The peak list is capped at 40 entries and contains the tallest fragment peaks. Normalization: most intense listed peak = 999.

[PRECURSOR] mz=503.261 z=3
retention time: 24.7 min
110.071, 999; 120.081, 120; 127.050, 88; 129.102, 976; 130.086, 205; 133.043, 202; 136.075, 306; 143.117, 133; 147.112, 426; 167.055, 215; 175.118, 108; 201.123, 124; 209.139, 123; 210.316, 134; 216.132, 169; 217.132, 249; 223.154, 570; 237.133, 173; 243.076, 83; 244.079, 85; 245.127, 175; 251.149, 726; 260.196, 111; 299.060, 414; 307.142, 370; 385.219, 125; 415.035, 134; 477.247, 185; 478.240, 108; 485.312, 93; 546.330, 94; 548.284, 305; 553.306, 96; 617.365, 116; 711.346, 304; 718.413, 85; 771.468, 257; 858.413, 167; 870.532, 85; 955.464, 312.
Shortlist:
1. HLSSKPFYAGLC[+57.0215]K 0.99
Modifications: carbamidomethylation on C12; Molecular formula: C69H106N18O18S; Calculated monoisotopic mass: 1506.7653 Da; Matched intensity: 73%; Cleavages seen: 8 of 12; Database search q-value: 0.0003; Observed mass: 1506.761 Da; Order taken from the database: H1-L2, S3-K5, G10-L11
Fragment annotation:
110.071, 999 "Imm-H"; 120.081, 120 "Imm-F"; 127.050, 88 "none"; 129.102, 976 "y1-H2O"; 130.086, 205 "y1-NH3"; 133.043, 202 "Imm-C(cam)"; 136.075, 306 "Imm-Y"; 143.117, 133 "none"; 147.112, 426 "y1"; 167.055, 215 "none"; 175.118, 108 "none"; 201.123, 124 "internal-LS"; 209.139, 123 "none"; 210.316, 134 "none"; 216.132, 169 "internal-SK"; 217.132, 249 "internal-PF-CO"; 223.154, 570 "a2"; 237.133, 173 "none"; 243.076, 83 "none"; 244.079, 85 "none"; 245.127, 175 "internal-PF"; 251.149, 726 "b2"; 260.196, 111 "none"; 299.060, 414 "none"; 307.142, 370 "y2"; 385.219, 125 "none"; 415.035, 134 "none"; 477.247, 185 "y4"; 478.240, 108 "y8 2+"; 485.312, 93 "none"; 546.330, 94 "none"; 548.284, 305 "y5"; 553.306, 96 "b5"; 617.365, 116 "none"; 711.346, 304 "y6"; 718.413, 85 "none"; 771.468, 257 "none"; 858.413, 167 "y7"; 870.532, 85 "none"; 955.464, 312 "y8".

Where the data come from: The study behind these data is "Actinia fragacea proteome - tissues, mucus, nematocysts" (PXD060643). The origin of the sample is Actinia fragacea. Digestion was done with trypsin. MS2 spectra: HCD, acquired on Q Exactive HF.